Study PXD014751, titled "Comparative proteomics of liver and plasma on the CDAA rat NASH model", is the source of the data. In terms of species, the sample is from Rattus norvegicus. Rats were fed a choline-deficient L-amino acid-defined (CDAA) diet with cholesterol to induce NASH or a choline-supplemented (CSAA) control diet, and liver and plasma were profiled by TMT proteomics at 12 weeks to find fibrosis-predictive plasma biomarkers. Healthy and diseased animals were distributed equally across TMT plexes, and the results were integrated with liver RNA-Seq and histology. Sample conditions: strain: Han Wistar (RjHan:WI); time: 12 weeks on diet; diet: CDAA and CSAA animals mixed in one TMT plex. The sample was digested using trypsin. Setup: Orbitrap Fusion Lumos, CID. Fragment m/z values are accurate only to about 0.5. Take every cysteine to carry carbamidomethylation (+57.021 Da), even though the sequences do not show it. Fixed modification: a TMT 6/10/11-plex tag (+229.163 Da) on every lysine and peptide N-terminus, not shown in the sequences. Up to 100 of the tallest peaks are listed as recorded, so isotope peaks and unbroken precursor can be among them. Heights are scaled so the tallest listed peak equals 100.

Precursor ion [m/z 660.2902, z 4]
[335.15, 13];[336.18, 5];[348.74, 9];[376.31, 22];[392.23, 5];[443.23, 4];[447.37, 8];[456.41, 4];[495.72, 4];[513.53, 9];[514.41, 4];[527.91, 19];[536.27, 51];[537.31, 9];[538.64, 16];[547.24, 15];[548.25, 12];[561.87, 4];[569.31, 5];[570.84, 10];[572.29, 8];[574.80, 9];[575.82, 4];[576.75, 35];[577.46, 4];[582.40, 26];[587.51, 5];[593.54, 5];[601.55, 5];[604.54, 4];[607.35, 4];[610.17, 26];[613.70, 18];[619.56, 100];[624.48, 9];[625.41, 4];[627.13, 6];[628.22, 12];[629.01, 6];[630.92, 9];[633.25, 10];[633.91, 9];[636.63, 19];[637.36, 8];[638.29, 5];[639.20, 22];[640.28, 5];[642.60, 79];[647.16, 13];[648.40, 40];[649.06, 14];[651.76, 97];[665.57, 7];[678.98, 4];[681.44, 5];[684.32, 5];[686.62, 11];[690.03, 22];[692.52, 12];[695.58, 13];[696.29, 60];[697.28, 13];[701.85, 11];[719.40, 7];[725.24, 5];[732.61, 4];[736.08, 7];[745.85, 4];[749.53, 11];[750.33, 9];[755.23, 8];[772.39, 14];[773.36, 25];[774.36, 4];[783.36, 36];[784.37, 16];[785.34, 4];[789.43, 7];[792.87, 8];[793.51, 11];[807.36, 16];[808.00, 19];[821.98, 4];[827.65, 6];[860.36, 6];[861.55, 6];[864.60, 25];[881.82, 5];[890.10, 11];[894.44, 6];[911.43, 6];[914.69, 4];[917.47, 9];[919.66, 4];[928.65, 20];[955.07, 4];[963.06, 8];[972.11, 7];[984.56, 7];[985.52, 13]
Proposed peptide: NVECGAGHFCHDNQSCCK
Conf.: almost certain
Could also be: none
PTMs: only the fixed ones
Calculated mass: 2637.1347 Da
Intensity explained: 39%
Bond coverage: 13 of 17
Measured neutral mass: 2637.132 Da
Specificity: one end was not made by the enzyme
Stretches of unproven order: N1-V2, C4-G5, C10-D12
Identified fragments: 376.31 = y1; 443.23 = b2; 527.91 = b8(2+); 536.27 = y2; 537.31 = y2 isotope; 572.29 = b3; 576.75 = b13(3+); 619.56 = b14(3+); 648.40 = b15(3+); 696.29 = y3; 697.28 = y3 isotope; 719.40 = y9(2+); 783.36 = y4; 784.37 = y4 isotope; 789.43 = b5; 792.87 = y10(2+); 807.36 = b12(2+); 860.36 = b6; 864.60 = b13(2+); 890.10 = y12(2+); 911.43 = y5; 917.47 = b7; 928.65 = b14(2+)